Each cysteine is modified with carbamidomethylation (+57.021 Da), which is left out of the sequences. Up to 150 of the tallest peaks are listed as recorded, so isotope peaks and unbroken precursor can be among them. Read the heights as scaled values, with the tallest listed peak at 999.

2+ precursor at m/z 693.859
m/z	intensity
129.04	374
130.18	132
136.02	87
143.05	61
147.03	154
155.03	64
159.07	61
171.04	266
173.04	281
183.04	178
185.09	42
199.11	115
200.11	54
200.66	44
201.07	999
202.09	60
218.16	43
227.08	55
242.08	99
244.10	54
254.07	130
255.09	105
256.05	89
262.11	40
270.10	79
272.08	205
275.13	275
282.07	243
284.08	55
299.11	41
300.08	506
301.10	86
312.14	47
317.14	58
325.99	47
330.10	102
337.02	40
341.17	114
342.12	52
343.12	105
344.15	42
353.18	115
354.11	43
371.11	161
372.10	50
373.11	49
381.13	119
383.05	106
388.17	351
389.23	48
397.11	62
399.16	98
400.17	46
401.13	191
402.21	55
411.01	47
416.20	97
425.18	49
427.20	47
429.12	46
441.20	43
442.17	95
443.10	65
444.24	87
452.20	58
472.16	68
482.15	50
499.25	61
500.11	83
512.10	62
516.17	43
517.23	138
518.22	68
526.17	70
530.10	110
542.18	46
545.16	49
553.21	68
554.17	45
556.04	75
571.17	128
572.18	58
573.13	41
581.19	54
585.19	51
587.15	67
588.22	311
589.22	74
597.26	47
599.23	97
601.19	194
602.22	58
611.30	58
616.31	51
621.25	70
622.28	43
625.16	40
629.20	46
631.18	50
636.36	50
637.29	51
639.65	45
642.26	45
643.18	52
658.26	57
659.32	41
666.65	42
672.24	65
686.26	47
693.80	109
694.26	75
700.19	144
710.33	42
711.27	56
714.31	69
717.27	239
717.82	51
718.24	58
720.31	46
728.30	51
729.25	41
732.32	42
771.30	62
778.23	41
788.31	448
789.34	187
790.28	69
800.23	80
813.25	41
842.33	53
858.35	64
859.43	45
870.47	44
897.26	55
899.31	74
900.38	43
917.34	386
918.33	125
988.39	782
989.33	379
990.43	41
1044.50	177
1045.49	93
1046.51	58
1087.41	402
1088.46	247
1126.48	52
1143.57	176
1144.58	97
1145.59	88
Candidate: EAVVAEAEAEIGAK - near certain, 99%
Modifications: none
Elemental formula: C59H99N15O23
Theoretical neutral mass: 1385.7038 Da
Precursor neutral mass: 1385.703 Da
Residues the ladder does not order: E1-A2, G12-A13
Fragment assignments: 147.03 [y1] | 275.13 [y3] | 388.17 [y4] | 517.23 [y5] | 588.22 [y6] | 717.27 [y7] | 788.31 [y8] | 917.34 [y9] | 988.39 [y10] | 1087.41 [y11] | 201.07 [b2] | 300.08 [b3] | 399.16 [b4] | 599.23 [b6] | 129.04 [y1-H2O] | 899.31 [y9-H2O] | 183.04 [b2-H2O] | 282.07 [b3-H2O] | 381.13 [b4-H2O] | 452.20 [b5-H2O] | 581.19 [b6-H2O] | 173.04 [a2] | 272.08 [a3] | 442.17 [a5] | 371.11 [a4 or y4-NH3] | 571.17 [a6 or y6-NH3] | 389.23 [y4 iso1] | 589.22 [y6 iso1] | 789.34 [y8 iso1] | 918.33 [y9 iso1] | 989.33 [y10 iso1] | 1088.46 [y11 iso1]

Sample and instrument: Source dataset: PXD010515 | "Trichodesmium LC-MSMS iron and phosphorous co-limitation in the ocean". The biological material was derived from Trichodesmium erythraeum IMS101. The sample: strain: IMS101. Digested with trypsin. The mass spectrometer used for acquisition was Orbitrap Fusion. Fragments were measured at unit resolution, so match them within 0.5 m/z.